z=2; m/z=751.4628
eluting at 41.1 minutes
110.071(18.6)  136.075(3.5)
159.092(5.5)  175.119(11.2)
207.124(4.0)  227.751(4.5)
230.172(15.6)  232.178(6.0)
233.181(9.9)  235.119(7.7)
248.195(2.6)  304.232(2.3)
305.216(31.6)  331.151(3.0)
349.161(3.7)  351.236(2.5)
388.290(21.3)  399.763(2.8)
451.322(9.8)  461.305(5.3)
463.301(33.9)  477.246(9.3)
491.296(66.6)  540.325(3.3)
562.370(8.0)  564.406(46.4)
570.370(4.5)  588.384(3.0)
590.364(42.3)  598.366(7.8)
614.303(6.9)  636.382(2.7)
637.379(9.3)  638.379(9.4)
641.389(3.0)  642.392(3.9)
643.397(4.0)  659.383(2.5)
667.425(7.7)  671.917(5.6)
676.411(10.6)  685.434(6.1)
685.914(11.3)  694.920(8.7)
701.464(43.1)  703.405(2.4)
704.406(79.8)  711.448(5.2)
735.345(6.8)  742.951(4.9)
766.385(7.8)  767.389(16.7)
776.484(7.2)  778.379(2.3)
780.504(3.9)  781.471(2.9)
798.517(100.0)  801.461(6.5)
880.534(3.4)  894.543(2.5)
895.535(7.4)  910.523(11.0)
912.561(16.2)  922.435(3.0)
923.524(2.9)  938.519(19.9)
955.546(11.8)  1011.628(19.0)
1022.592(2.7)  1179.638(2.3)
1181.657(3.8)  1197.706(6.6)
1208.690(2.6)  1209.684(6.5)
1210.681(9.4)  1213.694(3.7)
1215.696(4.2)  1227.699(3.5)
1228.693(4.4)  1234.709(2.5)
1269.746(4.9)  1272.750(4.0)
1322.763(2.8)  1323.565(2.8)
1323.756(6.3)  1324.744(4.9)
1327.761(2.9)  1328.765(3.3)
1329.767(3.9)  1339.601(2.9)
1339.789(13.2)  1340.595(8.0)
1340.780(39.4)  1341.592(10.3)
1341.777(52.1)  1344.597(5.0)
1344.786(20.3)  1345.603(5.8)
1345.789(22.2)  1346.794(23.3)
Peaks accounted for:
  564.406 y(2)
  701.464 y(3)
  798.517 y(4)
  399.763 y(4)(2+)
  912.561 y(5)
  1011.628 y(6)
  491.296 b(1)
  590.364 b(2)
  704.406 b(3)
  801.461 b(4)
  938.519 b(5)
  685.914 b(6)(2+)
  780.504 y(4)-H2O
  895.535 y(5)-NH3
  463.301 a(1)
  562.370 a(2)
  676.411 a(3)
  910.523 a(5)
  742.951 parent-NH3(2+)
  207.124 int(PH-CO)
  235.119 int(PH)
  349.161 int(NPH)
  570.370 int(HK[+304.2071])
  667.425 int(PHK[+304.2071])
  781.471 int(NPHK[+304.2071])
  110.071 H immonium
  159.092 W immonium
  305.216 cleaved tag
Matches:
* [+304.2071]-WVNPHK[+304.2071]L - secure
Modifications: a TMTpro tag on the N-terminus and a TMTpro tag on K6
Formula: C59[13C]14H114N14[15N]4O15
Error: +3.2 ppm
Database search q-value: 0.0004
Source protein: Glucose-6-phosphate 1-dehydrogenase (G6PD, P11413)
Measured neutral mass: 1500.911 Da
Stretches of unproven order: none

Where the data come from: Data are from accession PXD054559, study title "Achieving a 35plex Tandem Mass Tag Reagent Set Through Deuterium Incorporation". Sample origin: Homo sapiens. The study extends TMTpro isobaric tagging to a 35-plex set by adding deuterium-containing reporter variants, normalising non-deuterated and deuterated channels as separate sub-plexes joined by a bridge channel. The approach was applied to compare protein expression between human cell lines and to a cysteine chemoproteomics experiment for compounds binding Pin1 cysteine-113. Conditions of this sample: material: cells. The enzyme used for digestion was trypsin. Peptides were fragmented with HCD.